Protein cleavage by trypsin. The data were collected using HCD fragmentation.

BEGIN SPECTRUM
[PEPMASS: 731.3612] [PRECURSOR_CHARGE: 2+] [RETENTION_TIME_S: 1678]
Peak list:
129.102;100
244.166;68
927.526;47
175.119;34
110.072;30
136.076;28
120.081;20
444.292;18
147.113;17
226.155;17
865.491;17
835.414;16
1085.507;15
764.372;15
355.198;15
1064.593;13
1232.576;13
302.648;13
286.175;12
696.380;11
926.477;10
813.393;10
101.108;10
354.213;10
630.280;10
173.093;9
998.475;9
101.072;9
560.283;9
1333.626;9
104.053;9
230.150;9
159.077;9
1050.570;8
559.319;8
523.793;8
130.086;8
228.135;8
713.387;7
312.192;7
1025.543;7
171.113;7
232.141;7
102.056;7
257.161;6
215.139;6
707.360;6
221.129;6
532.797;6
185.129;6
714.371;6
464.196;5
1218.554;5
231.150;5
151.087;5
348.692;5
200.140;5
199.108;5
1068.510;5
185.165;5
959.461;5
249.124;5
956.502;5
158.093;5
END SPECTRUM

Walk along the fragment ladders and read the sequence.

The precursor ion at m/z 731.3612 carries charge 2+, so its neutral mass is 1460.708 Da.

Starting from water plus a proton (19.018), the y series reads from the C-terminus:
y1 147.113: +128.095 = K
y2 244.166: +97.053 = P
y(n) 560.283: +316.117 = a mass that would fit C(+57.02) + R
y(n) 707.360: +147.077 = F
y(n) 764.372: +57.012 = G
y(n) 835.414: +71.042 = A
y(n) 998.475: +163.061 = Y
y(n) 1085.507: +87.032 = S
y(n) 1232.576: +147.069 = F
y(n) 1333.626: +101.050 = T
Last y ion to whole peptide (MH+): 128.09 = K

b series (read from the N-terminus; start 1.007, a proton):
b2 230.150: +229.143 = a mass that would fit K + T
b(n) 959.461: +729.311 = a stretch that the mass alone does not identify
b(n) 1218.554: +259.093 = a mass that would fit C(+57.02) + V, or M + Q
MH+ minus water minus the last b ion: 225.15 = a mass that would fit K + P

From b 959.461, y 560.283 and the neutral mass: 57.02 = G

So far the sequence reads KTFSYAGFG{259.093}PK, with masses in place of the unread parts.

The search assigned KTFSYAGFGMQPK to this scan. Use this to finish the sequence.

MQ accounts for the 259.093 gap (calc. 259.099).
The whole peptide comes to 1460.712 Da, against 1460.708 measured.

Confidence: confident
Peaks accounted for: y1 = 147.113, y2 = 244.166, y5 = 560.283, y6 = 707.360, y7 = 764.372, y8 = 835.414, y9 = 998.475, y10 = 1085.507, y11 = 1232.576, y12 = 1333.626, b2 = 230.150, b9 = 959.461, b11 = 1218.554, y1-H2O = 129.102, y1-NH3 = 130.086, y2-H2O = 226.155, y3-H2O = 354.213, y3-NH3 = 355.198, a1 = 101.108, internal FGMQ = 464.196, Imm-Q = 101.072, Imm-M = 104.053, Imm-F = 120.081, Imm-Y = 136.076